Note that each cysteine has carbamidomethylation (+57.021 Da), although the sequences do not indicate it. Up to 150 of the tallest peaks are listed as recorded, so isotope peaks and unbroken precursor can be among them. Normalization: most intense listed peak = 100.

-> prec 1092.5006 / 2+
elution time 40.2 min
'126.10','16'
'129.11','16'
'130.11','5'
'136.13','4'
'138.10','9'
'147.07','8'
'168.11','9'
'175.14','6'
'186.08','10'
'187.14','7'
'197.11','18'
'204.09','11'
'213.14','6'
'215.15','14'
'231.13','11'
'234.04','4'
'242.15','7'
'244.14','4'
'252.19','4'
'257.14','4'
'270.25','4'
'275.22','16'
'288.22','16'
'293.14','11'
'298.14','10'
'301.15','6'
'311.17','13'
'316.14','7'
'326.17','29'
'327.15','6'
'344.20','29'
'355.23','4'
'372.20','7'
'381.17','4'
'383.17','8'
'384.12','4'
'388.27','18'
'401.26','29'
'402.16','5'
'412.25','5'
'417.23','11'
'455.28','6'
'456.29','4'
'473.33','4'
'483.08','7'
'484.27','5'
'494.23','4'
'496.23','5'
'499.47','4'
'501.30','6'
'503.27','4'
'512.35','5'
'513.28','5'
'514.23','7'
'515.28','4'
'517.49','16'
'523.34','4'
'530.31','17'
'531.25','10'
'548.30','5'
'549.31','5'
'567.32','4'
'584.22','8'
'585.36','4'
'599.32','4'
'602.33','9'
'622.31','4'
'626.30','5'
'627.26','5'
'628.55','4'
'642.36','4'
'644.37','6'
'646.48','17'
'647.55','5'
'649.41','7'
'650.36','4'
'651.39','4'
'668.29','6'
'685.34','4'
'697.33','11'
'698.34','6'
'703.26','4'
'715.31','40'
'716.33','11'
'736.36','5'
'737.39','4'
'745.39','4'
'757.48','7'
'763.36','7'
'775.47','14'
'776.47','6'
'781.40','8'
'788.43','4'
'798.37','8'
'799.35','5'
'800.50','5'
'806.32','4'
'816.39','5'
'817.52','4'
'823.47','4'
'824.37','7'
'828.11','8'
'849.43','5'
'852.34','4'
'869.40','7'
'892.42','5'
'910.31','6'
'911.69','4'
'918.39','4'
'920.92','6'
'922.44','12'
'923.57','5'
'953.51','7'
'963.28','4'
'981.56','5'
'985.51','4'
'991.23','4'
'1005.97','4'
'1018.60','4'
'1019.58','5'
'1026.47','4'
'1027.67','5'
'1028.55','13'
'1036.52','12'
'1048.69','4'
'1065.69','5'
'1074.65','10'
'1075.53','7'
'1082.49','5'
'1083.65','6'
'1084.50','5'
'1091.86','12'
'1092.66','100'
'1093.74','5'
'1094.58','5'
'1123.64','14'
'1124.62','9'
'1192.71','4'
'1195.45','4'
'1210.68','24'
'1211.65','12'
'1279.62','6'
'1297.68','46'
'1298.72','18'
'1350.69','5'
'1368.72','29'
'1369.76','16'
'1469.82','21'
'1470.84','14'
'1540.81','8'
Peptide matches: {"[Acetyl]-ATEGENATASSSNFEEEIKK": 0.99}
Chemical formula: C90H142N24O39
Precursor mass error: +0.0 ppm
Precursor neutral mass: 2182.987 Da
What each peak is: y1-H2O 129.11, y1 147.07, b2-H2O 197.11, b2 215.15, y2 275.22, a3 316.14, b3-H2O 326.17, b3 344.20, b4-H2O 383.17, y3 388.27, b4 401.26, b4 M+1 402.16, b5-H2O 512.35, y4 517.49, b5 530.31, b6-H2O 626.30, b6 644.37, y5 646.48, y5 M+1 647.55, y11++ 649.41, b7-H2O 697.33, b7 715.31, b7 M+1 716.33, y6-H2O 757.48, y6 775.47, y6 M+1 776.47, a8 788.43, b8-H2O 798.37, b8 816.39, y15++ 828.11, b9-H2O 869.40, y7 922.44, y7 M+1 923.57, y8-H2O 1018.60, y8 1036.52, precursor-H2O++ 1083.65, y9 1123.64, y9 M+1 1124.62, y10 1210.68, y10 M+1 1211.65, y11-H2O 1279.62, y11 1297.68, y11 M+1 1298.72, y12-H2O 1350.69, y12 1368.72, y12 M+1 1369.76, y13 1469.82, y13 M+1 1470.84, y14 1540.81

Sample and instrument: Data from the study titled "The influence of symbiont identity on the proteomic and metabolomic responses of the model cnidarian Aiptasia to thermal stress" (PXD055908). Sample source (organism): Exaiptasia diaphana. The sample: material: host tissue fraction (symbionts removed). The protein sample was treated with trypsin for digestion. Spectra from Orbitrap Fusion Lumos, fragmentation method HCD. Fragments were measured at unit resolution, so match them within 0.5 m/z.